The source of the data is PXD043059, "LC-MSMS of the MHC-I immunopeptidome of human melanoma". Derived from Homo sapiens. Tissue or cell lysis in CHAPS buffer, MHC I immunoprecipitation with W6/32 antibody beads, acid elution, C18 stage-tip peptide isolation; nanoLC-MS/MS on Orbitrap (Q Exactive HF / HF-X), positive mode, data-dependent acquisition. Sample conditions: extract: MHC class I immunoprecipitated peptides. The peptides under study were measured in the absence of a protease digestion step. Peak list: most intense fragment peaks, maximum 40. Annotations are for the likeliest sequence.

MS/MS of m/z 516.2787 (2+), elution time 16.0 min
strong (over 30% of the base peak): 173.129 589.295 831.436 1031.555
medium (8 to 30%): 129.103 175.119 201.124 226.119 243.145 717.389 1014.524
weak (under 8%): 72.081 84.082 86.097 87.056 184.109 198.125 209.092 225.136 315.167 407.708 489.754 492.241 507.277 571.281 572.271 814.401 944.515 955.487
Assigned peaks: 589.295 = y(5)+, 1031.555 = prec+, 831.436 = y(7)+, 173.129 = a(2)+, 717.389 = y(6)+, 243.145 = NK internal, 201.124 = b(2)+, 175.119 = y(1)+, 814.401 = y(7)-NH3+, 87.056 = immonium N, 315.167 = b(3)+, 86.097 = immonium L/I, 944.515 = y(8)+, 492.241 = y(4)+, 571.281 = y(5)-H2O+, 407.708 = y(7)-NH3++, 572.271 = y(5)-NH3+, 84.082 = immonium K-NH3, 507.277 = prec-H2O++
First choice: SINKPTSER [firm, 99%]
Calculated monoisotopic mass: 1030.5407 Da
Share of listed intensity explained: 85%
Cleavages seen: 6 of 8
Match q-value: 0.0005
Source protein: Kinetochore protein NDC80 homolog (NDC80, O14777)
Protein's organism: Homo sapiens
Observed mass: 1030.543 Da